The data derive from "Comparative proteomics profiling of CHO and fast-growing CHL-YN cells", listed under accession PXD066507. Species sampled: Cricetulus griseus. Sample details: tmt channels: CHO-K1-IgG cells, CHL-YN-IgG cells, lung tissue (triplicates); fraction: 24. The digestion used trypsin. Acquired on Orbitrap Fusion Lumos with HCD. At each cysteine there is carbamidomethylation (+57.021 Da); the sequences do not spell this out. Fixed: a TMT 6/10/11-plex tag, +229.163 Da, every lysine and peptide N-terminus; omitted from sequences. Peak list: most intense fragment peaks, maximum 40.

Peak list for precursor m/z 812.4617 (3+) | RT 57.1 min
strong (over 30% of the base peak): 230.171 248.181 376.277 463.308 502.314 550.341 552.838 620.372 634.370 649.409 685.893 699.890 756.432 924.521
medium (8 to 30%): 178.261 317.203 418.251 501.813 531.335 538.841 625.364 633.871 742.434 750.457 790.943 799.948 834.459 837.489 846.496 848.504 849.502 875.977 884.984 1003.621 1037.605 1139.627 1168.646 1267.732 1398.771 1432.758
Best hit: STLKDTYMLSSTVSSK (prob. 0.99)
Calculated monoisotopic mass: 2434.3598 Da; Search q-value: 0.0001; Protein match: Phosphoglucomutase-2 (Pgm2, G3IFE7); Taxon: Cricetulus griseus; Observed mass: 2434.363 Da
Assignments: {"376.28": "y1", "463.31": "y2", "550.34": "y3", "649.41": "y4", "750.46": "y5", "837.49": "y6", "924.52": "y7", "1037.61": "y8", "1168.65": "y9", "1432.76": "y11", "317.20": "b1", "418.25": "b2", "531.34": "b3", "1003.62": "b5", "502.31": "b5++", "552.84": "b6++", "1267.73": "b7", "634.37": "b7++", "1398.77": "b8", "699.89": "b8++", "756.43": "b9++", "799.95": "b10++", "625.36": "b7-H2O++", "790.94": "b10-H2O++", "834.46": "b11-H2O++", "884.98": "b12-H2O++", "230.17": "whole tag"}